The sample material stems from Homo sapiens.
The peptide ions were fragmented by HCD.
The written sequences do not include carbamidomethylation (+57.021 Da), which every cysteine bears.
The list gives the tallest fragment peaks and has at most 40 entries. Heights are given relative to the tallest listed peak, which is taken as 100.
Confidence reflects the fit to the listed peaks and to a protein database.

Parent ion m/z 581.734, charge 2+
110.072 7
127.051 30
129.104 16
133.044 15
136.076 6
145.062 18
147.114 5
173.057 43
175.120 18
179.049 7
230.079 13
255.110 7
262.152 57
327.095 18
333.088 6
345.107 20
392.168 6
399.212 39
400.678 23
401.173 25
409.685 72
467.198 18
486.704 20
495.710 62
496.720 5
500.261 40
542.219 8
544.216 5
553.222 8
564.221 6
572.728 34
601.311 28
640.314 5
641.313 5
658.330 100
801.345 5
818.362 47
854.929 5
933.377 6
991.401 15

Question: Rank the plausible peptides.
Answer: GDGDCGTTHSR
Probability: 99%
Also possible: -

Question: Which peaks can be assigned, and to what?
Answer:
Imm-H 110.072
Imm-C(cam) 133.044
a2 145.062
b2 173.057
y1 175.120
b3 230.079
y2 262.152
b4-H2O 327.095
internal-GDC 333.088
b4 345.107
y3 399.212
y7-H2O^2 400.678
y7-NH3^2 401.173
y7^2 409.685
y8^2 467.198
y9-H2O^2 486.704
y9^2 495.710
y4 500.261
y10-H2O^2 544.216
y10^2 553.222
p-H2O^2 572.728
y5 601.311
y6-H2O 640.314
y6 658.330
y7 818.362

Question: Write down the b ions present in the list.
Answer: b2, b3 and b4.

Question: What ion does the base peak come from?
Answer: mz=658.330; ion=y6; description=the last 6 residues (GTTHSR), charge 1+

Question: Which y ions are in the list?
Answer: y1, y2, y3, y4, y5, y6, y7, y8, y9 and y10.

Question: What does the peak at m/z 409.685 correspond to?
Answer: m/z 409.685 represents y7^2, namely the last 7 residues (CGTTHSR), charge 2+.